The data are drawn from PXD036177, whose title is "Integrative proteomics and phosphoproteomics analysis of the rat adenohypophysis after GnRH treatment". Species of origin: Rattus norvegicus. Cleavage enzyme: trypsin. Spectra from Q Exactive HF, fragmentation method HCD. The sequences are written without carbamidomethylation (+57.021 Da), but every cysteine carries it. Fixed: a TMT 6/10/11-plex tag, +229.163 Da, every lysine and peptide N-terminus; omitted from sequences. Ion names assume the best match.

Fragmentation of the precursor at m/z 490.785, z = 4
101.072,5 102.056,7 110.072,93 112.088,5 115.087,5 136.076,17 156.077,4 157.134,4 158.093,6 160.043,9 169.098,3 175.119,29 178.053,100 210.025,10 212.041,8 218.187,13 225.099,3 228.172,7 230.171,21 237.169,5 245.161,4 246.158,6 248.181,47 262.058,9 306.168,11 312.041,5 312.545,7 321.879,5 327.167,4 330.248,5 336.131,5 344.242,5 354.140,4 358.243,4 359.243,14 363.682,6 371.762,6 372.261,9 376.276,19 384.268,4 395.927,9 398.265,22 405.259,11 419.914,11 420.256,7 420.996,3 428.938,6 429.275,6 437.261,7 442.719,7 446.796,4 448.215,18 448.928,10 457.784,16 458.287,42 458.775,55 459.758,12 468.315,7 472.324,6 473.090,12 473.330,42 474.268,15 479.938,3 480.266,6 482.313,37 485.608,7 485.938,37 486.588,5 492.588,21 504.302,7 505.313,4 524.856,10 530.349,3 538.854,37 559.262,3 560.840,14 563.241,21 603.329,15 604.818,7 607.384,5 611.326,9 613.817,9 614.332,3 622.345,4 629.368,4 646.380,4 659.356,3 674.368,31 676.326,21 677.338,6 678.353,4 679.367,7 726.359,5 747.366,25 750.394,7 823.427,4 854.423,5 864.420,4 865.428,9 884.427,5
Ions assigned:
y1: 175.119
y4: 448.215
y5: 563.241
y6: 676.326
y7: 747.366
y8: 884.427
y8(2+): 442.719
b3(2+): 398.265
b4(2+): 446.796
b5(2+): 482.313
b5(3+): 321.879
b6(2+): 538.854
b7(2+): 607.384
b7(3+): 405.259
b8(3+): 428.938
y1-NH3: 158.093
y13-H2O(2+): 678.353
b6-NH3(2+): 530.349
E immonium: 102.056
H immonium: 110.072
R-NH3 immonium: 112.088
cleaved tag: 230.171
b8(3+) iso1: 429.275
Peptide matches: {"KAHPAIHAIDGSER": 0.99}
Mods: only the fixed ones; Theoretical neutral mass: 1959.1056 Da; Bonds covered: 9 of 13; Protein: Laminin subunit alpha 3 (Lama3, A0A1B0GWM3); Position in protein: 108-121; Protein's organism: Rattus norvegicus; Precursor neutral mass: 1959.111 Da; Residues the ladder does not order: K1-H3, G11-E13